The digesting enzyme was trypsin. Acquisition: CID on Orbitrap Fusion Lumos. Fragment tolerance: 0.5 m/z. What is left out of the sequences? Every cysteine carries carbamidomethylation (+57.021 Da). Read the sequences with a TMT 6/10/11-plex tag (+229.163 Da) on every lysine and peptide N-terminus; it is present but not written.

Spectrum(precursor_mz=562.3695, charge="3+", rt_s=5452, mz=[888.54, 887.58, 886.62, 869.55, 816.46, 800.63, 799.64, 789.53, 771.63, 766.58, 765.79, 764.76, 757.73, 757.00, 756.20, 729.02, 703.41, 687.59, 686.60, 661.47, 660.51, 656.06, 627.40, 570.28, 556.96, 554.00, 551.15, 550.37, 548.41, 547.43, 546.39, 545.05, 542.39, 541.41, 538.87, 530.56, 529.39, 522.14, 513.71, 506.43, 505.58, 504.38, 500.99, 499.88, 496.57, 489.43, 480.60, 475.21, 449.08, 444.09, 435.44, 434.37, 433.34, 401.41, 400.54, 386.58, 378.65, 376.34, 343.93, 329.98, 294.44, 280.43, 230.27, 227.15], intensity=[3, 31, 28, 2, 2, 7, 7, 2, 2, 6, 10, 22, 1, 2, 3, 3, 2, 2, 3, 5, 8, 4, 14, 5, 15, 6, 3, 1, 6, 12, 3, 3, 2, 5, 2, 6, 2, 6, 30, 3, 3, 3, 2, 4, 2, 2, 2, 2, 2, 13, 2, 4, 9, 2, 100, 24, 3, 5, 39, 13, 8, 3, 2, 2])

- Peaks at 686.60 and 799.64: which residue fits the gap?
  Delta = 113.04; match: leucine or isoleucine (L/I) (residue mass 113.08).

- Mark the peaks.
  376.34: y1
433.34: y2
547.43: y3
660.51: y4
789.53: y5
886.62: y6
444.09: y6^2+
686.60: b2
343.93: b2^2+
799.64: b3
400.54: b3^2+
513.71: b5^2+
627.40: b7^2+
529.39: y3-H2O
869.55: y6-NH3
434.37: y2 isotope

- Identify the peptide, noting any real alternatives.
    KVIPELNGK 99%